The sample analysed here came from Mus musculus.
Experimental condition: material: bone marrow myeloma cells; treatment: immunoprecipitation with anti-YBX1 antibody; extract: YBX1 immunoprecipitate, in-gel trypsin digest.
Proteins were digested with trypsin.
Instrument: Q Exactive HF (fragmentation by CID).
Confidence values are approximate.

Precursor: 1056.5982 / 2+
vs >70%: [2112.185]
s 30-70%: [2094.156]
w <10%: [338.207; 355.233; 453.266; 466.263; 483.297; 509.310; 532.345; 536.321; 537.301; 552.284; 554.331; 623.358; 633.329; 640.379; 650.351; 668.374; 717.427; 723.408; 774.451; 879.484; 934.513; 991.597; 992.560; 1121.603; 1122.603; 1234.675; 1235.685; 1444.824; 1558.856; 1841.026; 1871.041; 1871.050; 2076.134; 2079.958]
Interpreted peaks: 532.345 [y4] | 717.427 [y6 +NA] | 774.451 [y7 +G] | 992.560 [y9 +AF] | 1121.603 [y10 +E] | 1234.675 [y11 +L] | 1444.824 [y13 +PI] | 1558.856 [y14 +N] | 879.484 [y16²⁺ +QA] | 1871.041 [y17 +L] | 355.233 [b3 +QLL] | 483.297 [b4 +Q] | 554.331 [b5 +A] | 668.374 [b6 +N] | 991.597 [b9 +PIL] | 338.207 [b3-NH3] | 466.263 [b4-NH3] | 536.321 [b5-H2O] | 537.301 [b5-NH3] | 640.379 [a6] | 2112.185 [precursor]
Candidate peptides:
  QLLQANPILEAFGNAK[+57.0215]TVK (65%)
  QLLQANPILEAFGNAKTVK[+57.0215] (5%)
The fragments leave the site open.
Precursor neutral mass: 2111.182 Da